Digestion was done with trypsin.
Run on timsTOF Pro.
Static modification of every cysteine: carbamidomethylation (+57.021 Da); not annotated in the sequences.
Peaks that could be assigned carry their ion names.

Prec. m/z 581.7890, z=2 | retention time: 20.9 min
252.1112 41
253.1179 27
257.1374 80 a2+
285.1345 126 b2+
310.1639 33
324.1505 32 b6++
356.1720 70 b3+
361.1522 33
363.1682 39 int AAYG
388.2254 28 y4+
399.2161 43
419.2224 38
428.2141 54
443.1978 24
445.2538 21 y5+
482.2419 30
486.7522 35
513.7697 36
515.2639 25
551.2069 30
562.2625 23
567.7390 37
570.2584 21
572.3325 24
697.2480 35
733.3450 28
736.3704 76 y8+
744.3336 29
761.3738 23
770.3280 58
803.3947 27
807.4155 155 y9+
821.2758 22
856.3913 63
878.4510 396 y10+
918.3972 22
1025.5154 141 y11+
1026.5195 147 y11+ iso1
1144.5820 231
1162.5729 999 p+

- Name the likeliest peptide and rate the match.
  1. HFAAYGAGVGGR: high, 99%